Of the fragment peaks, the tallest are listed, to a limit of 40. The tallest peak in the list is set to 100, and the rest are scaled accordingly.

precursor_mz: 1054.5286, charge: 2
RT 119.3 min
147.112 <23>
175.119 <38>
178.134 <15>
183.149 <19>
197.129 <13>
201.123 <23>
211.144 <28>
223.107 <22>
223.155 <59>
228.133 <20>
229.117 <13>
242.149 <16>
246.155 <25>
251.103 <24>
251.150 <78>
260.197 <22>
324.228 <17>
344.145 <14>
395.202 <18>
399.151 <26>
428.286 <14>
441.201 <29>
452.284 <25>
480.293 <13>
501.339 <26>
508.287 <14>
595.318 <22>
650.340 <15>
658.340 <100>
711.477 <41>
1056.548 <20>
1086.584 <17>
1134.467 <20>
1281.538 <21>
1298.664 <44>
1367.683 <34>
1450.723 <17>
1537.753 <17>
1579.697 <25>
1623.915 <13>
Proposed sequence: HLSGISPFSEQM[Oxidation]AYANVLK
Posterior probability: 90%
Modified residues: oxidation on M12 | Molecular formula: C94H146N24O29S | Explained intensity: 24% | Taxon: Schistosoma mansoni | Measured neutral mass: 2107.043 Da | Residues whose order the peaks leave open: H1-L2, S3-G4, P7-V17
Assigned peaks: {"y1+": 147.11, "y2+": 260.20, "b2+": 251.15, "b4+": 395.20, "b5+": 508.29, "b6+": 595.32, "a2+": 223.16, "a5+": 480.29}

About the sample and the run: organism=Schistosoma mansoni. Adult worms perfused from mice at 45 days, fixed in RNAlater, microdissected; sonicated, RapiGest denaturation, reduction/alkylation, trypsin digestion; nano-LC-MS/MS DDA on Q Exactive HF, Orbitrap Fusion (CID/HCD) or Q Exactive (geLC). For digestion, trypsin was used.